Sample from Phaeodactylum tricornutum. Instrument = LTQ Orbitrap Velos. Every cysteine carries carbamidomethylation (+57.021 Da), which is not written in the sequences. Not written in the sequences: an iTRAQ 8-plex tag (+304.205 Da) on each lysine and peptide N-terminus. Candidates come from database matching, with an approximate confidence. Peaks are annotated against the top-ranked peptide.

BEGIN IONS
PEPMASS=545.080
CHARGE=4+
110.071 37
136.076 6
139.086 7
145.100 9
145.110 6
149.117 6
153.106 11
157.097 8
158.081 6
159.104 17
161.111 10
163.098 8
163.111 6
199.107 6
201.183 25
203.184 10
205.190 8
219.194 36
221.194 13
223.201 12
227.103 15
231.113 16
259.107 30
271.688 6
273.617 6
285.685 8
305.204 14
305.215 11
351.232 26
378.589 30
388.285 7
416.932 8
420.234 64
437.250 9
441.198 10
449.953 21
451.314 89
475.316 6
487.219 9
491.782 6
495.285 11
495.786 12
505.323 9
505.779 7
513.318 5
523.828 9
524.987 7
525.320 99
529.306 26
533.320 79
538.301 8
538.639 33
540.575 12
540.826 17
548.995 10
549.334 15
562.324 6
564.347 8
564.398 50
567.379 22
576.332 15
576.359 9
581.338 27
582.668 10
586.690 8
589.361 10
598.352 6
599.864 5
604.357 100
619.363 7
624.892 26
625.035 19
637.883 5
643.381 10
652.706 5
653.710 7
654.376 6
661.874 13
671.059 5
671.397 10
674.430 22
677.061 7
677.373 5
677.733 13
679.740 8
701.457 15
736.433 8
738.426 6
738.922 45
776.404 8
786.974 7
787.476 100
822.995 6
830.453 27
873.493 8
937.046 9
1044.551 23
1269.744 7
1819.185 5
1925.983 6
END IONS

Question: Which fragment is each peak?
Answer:
604.357 b3+
787.476 y8++
525.320 y8+++
451.314 y1+
533.320 b2+
420.234 b1+
564.398 y2+
738.922 b8++
110.071 immonium H
538.639 b9+++
378.589 y4+++
830.453 b5+
624.892 y5++
351.232 y3++
1044.551 b7+
674.430 y6++
567.379 y4++
449.953 y6+++
540.826 precursor-NH3++++
701.457 y3+
576.332 b10+++
227.103 int. PE
549.334 y9+++ isotope
540.575 precursor-H2O++++
305.215 whole tag
441.198 int. PEVD
548.995 y9+++
505.323 a2+
576.359 a3+
586.690 y10+++
873.493 int. PEVDK
416.932 y5+++
822.995 y9++
199.107 int. PE-CO

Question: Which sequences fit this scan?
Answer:
#1 DLAPEVDKHLK (0.99)

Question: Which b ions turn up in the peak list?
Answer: b1, b2, b3, b5, b7, b8, b9 and b10.

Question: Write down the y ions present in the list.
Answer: y1, y2, y3, y4, y5, y6, y8, y9 and y10.

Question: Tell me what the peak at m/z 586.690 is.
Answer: The peak at m/z 586.690 is assigned to y10+++, which represents the last 10 residues (LAPEVDKHLK), charge 3+.